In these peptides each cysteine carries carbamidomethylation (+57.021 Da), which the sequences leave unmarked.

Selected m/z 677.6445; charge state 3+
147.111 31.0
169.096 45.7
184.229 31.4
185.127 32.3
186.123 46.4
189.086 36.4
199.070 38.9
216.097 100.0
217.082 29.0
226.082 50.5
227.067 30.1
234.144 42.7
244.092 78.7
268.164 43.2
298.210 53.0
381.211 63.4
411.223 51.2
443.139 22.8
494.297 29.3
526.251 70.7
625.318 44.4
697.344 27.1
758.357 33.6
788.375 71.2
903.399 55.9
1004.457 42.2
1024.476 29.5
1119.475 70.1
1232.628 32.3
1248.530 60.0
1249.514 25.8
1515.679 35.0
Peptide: NESGKPAVEDTDYVDTYK
Estimated confidence: near certain
PTMs: none | Theoretical neutral mass: 2029.9116 Da | Error: +0.0 ppm | Explained intensity: 73% | Backbone bonds with an ion: 11 of 17 | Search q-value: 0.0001 | Protein match: D-xylose reductase [NAD(P)H] (ASPBRDRAFT_174976, A0A1L9UR43) | Position in protein: 121-138 | Precursor neutral mass: 2029.912 Da | Stretches of unproven order: N1-E2, S3-K5, P6-V8, T16-Y17
Explained peaks: 216.097 (a(2)), 244.092 (b(2)), 788.375 (y(6)), 526.251 (y(4)), 1119.475 (y(9)), 1248.530 (y(10)), 903.399 (y(7)), 411.223 (y(3)), 226.082 (b(2)-H2O), 186.123 (int(GK)), 169.096 (int(PA)), 625.318 (y(5)), 268.164 (int(PAV)), 1004.457 (y(8)), 199.070 (int(ES-H2O)), 189.086 (int(ES-CO)), 1515.679 (y(13)), 758.357 (y(13)++), 147.111 (y(1)), 227.067 (b(2)-NH3), 217.082 (int(ES))

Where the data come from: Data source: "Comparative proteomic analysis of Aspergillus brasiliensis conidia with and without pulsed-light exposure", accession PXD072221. The sample material stems from Aspergillus brasiliensis CBS 101740. Proteins were cut into peptides with trypsin. Instrument: Q Exactive HF.